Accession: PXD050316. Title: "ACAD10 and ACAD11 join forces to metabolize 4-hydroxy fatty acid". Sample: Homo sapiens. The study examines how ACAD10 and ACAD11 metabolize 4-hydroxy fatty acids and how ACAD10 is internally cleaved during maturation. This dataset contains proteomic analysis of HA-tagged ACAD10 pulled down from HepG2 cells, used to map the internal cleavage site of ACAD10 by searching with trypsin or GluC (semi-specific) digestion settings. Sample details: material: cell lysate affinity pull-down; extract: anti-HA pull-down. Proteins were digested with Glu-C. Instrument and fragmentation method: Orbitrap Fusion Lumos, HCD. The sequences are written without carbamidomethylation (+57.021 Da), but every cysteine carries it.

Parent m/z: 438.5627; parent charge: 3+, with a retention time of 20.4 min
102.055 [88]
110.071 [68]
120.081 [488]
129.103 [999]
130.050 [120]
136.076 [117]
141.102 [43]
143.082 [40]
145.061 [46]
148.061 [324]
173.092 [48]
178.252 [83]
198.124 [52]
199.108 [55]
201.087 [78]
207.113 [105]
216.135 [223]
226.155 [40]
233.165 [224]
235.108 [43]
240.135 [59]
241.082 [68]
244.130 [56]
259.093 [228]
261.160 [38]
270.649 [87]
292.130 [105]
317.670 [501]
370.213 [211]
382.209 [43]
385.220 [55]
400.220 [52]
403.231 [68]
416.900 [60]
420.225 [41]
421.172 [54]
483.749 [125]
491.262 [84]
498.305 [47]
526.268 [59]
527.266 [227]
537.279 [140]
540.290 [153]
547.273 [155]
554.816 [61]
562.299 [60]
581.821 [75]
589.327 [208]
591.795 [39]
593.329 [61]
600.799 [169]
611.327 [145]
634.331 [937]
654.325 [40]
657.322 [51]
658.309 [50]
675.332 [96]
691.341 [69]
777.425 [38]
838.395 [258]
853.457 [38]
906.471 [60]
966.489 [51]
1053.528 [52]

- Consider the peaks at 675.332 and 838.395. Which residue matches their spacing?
  The match is tyrosine (Y): gap 163.063, residue mass 163.063.

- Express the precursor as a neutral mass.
  The neutral mass is 1312.666 Da, from (m/z − 1.00728) × 3.

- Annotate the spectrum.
  * 120.081 = F immonium
* 148.061 = y1
* 838.395 = y7
* 259.093 = y2-H2O
* 527.266 = y9(2+)
* 233.165 = a2
* 600.799 = y10(2+)
* 547.273 = y5
* 483.749 = y8(2+)
* 130.050 = y1-H2O
* 136.076 = Y immonium
* 675.332 = y6
* 102.055 = E immonium
* 491.262 = internal YQKA
* 526.268 = internal FSKY
* 400.220 = internal KAAE
* 1053.528 = y9
* 657.322 = y6-H2O
* 966.489 = y8
* 658.309 = y6-NH3
* 420.225 = internal KYQ
* 591.795 = y10-H2O(2+)
* 261.160 = b2

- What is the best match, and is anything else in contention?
    IFSKYQKAAEE | 99%

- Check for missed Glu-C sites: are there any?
  It contains 1, located after E10.

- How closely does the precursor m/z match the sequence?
  Since the calculated m/z is 438.5627, the error works out to 0.0 ppm.